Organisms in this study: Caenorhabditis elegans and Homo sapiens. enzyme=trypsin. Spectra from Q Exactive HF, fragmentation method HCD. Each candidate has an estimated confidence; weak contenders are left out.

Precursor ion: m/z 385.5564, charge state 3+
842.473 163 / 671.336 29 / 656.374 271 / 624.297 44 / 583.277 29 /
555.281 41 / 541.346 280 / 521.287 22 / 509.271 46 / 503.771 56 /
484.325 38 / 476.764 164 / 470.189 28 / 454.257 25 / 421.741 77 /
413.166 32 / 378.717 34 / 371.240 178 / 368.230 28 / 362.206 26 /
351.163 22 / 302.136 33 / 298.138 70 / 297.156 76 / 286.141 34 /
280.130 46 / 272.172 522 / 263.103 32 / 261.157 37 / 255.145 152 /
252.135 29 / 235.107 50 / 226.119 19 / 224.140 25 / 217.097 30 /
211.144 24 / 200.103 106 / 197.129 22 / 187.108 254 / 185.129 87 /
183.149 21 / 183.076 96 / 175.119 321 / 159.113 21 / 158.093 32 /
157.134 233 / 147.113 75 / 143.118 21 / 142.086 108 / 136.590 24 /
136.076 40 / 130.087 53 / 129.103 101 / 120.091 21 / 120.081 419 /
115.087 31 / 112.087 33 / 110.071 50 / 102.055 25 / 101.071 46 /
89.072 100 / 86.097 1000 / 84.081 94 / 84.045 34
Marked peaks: 175.119: y1 +R | 272.172: y2 +P | 136.590: y2++ | 371.240: y3 +V | 484.325: y4 +L | 541.346: y5 +G | 656.374: y6 +D | 842.473: y7 +K[Carboxymethyl] | 421.741: y7++ | 521.287: y9++ +AQ | 185.129: b2 +LA | 671.336: b6 | 158.093: y1-NH3 | 255.145: y2-NH3 | 476.764: y8-H2O++ | 157.134: a2 | 197.129: VP internal | 200.103: AQ internal | 286.141: DGL internal | 302.136: K[Carboxymethyl]D internal | 84.045: immonium Q-NH3 | 86.097: immonium L/I | 101.071: immonium Q | 112.087: immonium R-NH3
Proposed sequence: LAQK[Carboxymethyl]DGLVPR (prob. 0.75)
Precursor neutral mass: 1153.647 Da